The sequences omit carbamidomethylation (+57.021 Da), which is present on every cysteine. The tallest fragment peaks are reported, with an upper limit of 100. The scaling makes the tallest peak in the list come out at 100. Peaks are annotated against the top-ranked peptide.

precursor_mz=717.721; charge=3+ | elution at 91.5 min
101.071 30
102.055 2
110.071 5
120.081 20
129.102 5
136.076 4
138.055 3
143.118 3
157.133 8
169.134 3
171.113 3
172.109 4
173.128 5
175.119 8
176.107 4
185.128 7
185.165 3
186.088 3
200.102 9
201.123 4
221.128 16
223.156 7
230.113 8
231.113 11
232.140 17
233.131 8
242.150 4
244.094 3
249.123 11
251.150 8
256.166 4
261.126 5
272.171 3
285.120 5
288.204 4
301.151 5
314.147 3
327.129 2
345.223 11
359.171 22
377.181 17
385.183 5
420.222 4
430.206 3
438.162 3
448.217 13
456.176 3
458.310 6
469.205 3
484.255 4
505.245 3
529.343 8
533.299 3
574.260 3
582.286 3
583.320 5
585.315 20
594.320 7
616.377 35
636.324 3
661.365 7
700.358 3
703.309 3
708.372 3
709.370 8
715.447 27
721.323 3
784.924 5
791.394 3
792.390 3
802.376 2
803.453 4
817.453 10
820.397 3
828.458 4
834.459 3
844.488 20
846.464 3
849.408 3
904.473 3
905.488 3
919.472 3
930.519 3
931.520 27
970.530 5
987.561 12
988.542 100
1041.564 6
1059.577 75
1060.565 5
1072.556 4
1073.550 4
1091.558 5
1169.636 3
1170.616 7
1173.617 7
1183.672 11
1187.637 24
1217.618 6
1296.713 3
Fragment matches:
ion	m/z
y1	175.119
y3	345.223
y5	533.299
y6	661.365
y8	817.453
y10	987.561
y16(2+)	784.924
y17(2+)	834.459
b2	186.088
b3	314.147
b4	385.183
b5	484.255
b6	583.320
y10-NH3	970.530
b8-NH3	792.390
b9-NH3	849.408
b10-H2O	919.472
imm(Q)	101.071
imm(E)	102.055
Proposed peptide: ANQAVVPEGANIGLGVQTSAVR (90%)
Theoretical neutral mass: 2150.1444 Da
Bond coverage: 11 of 21
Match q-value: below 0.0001
Precursor neutral mass: 2150.141 Da
Residues whose order the peaks leave open: A1-N2, P7-I12, G13-L14, G15-V16, T18-S19, A20-V21

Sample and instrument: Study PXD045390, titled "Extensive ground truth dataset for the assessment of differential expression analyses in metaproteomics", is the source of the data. Enzyme: trypsin. The peptide ions were fragmented by HCD; the mass spectrometer was Orbitrap Exploris 480.